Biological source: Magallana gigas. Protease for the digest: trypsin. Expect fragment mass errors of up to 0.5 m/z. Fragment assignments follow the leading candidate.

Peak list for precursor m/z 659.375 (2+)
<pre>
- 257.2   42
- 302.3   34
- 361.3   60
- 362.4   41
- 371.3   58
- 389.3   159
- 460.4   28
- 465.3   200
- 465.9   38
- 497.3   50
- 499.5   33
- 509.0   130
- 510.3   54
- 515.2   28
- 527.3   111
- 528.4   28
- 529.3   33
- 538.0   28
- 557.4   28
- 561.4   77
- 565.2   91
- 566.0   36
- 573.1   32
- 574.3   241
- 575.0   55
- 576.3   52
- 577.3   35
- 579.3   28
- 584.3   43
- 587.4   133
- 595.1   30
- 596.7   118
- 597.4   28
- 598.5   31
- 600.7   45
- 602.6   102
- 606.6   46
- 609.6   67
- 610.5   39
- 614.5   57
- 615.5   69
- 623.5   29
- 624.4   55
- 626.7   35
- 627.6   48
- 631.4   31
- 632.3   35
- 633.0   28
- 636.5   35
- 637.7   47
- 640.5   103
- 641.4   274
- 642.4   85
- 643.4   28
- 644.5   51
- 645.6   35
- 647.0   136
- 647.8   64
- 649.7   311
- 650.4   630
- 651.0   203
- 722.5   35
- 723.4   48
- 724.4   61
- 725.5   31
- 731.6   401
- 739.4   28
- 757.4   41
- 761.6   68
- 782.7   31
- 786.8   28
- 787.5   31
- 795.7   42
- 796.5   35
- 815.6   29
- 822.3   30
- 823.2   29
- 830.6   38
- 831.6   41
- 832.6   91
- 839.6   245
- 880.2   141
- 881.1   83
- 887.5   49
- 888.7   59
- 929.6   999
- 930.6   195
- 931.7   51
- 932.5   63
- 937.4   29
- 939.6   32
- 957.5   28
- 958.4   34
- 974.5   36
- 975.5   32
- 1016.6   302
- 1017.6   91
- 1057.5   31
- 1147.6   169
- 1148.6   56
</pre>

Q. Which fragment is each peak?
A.
y(9): 929.6
prec-H2O^2+: 650.4
y(10): 1016.6
y(11)^2+: 574.3
y(9)^2+: 465.3
y(9) 13C: 930.6
y(11): 1147.6
b(4): 389.3
y(10)^2+: 509.0
y(10) 13C: 1017.6
y(8): 832.6
y(5): 561.4
y(7): 761.6
b(4)-H2O: 371.3
y(11) 13C: 1148.6
b(8): 757.4
b(10)-H2O: 939.6
b(8)-H2O: 739.4
y(4): 460.4
b(6): 557.4
b(10): 957.5

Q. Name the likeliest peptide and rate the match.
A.
- VAMSPATVTVLTK (prob. 0.99)

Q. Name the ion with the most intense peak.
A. At m/z 929.6 the ion is y(9), which denotes the last 9 residues (PATVTVLTK), charge 1+.

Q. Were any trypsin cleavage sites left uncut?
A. Count: 0.

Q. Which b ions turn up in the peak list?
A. b4, b6, b8 and b10.